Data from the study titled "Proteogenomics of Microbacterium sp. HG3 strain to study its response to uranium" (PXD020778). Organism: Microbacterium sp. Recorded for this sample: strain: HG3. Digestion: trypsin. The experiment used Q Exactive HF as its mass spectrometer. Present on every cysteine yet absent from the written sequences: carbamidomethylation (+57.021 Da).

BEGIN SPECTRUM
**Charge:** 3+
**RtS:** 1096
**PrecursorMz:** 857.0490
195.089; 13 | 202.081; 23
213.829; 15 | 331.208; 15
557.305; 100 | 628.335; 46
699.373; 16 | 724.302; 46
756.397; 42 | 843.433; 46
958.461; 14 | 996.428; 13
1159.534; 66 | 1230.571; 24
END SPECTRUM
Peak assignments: 557.305 [y5]; 1159.534 [y12]; 628.335 [y6]; 724.302 [b8]; 843.433 [y9]; 756.397 [y8]; 1230.571 [y13]; 202.081 [int(SN)]; 699.373 [y7]; 331.208 [y3]; 958.461 [y10]; 996.428 [b11]; 195.089 [b2]
Likeliest peptide: GHDASNAASNAASNAASNDSGAAPEGVR
Confidence: 90%
Chemical formula: C99H157N37O44 | Calculated mass: 2568.1185 Da | Mass error: +2.6 ppm | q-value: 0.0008 | Measured neutral mass: 2568.125 Da | Specificity: one end was not made by the enzyme | Stretches of unproven order: G1-H2, D3-A8, S9-A11, A12-A15, S17-N18, P24-E25, G26-R28